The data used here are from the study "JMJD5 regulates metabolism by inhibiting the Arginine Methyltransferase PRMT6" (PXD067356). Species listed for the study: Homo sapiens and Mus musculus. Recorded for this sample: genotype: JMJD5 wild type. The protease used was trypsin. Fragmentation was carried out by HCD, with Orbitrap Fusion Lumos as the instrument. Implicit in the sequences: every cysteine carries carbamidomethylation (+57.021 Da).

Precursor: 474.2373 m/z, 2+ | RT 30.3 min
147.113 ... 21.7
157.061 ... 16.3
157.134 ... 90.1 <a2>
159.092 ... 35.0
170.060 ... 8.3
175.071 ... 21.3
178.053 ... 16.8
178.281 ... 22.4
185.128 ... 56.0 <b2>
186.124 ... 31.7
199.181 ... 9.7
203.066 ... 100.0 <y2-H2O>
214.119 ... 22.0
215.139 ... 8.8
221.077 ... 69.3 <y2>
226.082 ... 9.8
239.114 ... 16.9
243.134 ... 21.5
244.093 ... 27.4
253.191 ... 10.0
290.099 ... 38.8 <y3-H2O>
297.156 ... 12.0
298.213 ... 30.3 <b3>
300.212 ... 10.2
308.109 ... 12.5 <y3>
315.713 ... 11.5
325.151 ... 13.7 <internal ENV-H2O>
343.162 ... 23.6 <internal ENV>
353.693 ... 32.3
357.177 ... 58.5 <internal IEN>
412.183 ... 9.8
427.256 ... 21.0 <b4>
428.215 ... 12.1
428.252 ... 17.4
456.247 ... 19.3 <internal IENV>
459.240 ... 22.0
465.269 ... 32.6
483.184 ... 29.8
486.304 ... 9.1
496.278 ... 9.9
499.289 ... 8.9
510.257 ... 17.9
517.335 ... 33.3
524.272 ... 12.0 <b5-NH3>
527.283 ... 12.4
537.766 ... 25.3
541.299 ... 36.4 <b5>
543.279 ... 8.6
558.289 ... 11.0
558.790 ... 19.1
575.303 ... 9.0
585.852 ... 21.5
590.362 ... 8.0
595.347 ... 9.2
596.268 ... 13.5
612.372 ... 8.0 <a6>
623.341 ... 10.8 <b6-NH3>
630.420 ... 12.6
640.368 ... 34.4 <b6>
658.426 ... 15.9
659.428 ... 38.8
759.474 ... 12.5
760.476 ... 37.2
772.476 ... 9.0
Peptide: ALIENVSDS
Assignment confidence: confident
Chemical formula: C39H66N10O17 | Monoisotopic mass: 946.4607 Da | Mass error: -0.7 ppm | Bonds covered: 6 of 8 | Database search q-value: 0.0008 | Organism: Homo sapiens | Precursor neutral mass: 946.460 Da | Residues the ladder does not order: A1-L2, D8-S9